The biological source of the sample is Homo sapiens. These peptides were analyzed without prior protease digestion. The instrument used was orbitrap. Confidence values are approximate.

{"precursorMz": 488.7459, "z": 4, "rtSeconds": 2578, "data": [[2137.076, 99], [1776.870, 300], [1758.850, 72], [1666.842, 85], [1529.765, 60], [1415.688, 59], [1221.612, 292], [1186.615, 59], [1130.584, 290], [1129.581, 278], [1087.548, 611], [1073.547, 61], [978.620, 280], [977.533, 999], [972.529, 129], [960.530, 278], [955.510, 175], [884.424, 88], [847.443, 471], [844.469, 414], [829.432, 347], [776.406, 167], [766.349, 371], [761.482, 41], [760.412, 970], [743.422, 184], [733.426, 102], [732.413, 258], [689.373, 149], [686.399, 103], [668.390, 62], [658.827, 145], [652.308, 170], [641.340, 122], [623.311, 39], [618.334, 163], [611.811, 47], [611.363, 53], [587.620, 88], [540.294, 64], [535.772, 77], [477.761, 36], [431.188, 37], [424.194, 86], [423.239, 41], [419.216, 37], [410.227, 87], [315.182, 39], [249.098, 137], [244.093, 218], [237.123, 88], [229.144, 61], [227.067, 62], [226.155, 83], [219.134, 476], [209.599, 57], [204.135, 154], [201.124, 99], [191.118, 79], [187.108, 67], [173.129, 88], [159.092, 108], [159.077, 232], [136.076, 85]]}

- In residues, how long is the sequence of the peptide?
  It has 18 residues.

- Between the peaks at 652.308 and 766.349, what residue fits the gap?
  The interval measures 114.041 and matches asparagine (N), residue mass 114.043.

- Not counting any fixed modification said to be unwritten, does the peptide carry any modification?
  No, none.

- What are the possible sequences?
  SAQHLDNVDQTGPKAWKG (high)

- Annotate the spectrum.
  159.077 = b2 | 159.092 = immonium W | 187.108 = y2-NH3 | 204.135 = y2 | 424.194 = b4 | 477.761 = y9-H2O²⁺ | 535.772 = y10-NH3²⁺ | 611.363 = int. PKAWK | 652.308 = b6 | 686.399 = y6 | 743.422 = y7 | 766.349 = b7 | 844.469 = y8 | 972.529 = y9 | 1087.548 = y10 | 1186.615 = y11 | 1415.688 = y13 | 1776.870 = y16-NH3